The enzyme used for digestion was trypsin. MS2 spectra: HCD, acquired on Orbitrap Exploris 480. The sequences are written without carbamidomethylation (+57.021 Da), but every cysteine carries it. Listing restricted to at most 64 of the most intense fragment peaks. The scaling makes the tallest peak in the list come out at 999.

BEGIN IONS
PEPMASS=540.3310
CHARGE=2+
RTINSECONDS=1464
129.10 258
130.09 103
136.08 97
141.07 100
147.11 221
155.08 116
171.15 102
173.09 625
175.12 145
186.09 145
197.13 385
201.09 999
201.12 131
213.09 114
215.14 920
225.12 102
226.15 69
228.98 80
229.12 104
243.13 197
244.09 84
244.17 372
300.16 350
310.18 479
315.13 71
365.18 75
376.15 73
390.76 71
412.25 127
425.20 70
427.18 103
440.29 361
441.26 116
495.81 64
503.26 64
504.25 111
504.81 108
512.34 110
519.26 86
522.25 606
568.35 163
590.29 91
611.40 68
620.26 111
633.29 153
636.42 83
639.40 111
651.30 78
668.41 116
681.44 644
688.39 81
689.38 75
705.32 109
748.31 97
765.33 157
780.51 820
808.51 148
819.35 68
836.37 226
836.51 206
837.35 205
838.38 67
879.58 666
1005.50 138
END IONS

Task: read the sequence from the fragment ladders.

The precursor ion (m/z 540.3310, charge 2+) has a neutral mass of 1078.647 Da.

y ions in order from the C-terminus, measured from water plus a proton (19.018):
y1 147.11: +128.09 = K
y2 244.17: +97.06 = P
y4 412.25: +168.08 = possibly A + P
y5 568.35: +156.10 = R
y6 681.44: +113.09 = L/I
y7 780.51: +99.07 = V
y8 879.58: +99.07 = V
Beyond the last y ion, up to the whole peptide (MH+): 200.07 = possibly A + E

For the b series, read from the N-terminus and start from a proton (1.007):
b2 201.09: +200.08 = possibly A + E
b3 300.16: +99.07 = V
b ion 668.41: +368.25 = an open gap

Together the steps give (200.08 Da)VVLR(168.08 Da)PK, with each open stretch written as its mass. I and L are not distinguished.

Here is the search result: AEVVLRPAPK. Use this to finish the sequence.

200.08 Da is AE, whose residues add up to 200.080.
168.08 Da is PA, whose residues add up to 168.090.
Whole peptide: calculated 1078.650 Da, measured 1078.647.

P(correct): 99%
Assigned peaks: 129.10: y(1)-H2O+; 130.09: y(1)-NH3+; 147.11: y(1)+; 173.09: a(2)+; 201.09: b(2)+; 201.12: int(EV-CO); 226.15: y(2)-H2O+; 229.12: int(EV); 244.17: y(2)+; 300.16: b(3)+; 390.76: y(7)++; 412.25: y(4)+; 440.29: y(8)++; 495.81: y(9)-H2O++; 504.81: y(9)++; 568.35: y(5)+; 668.41: b(6)+; 681.44: y(6)+; 780.51: y(7)+; 879.58: y(8)+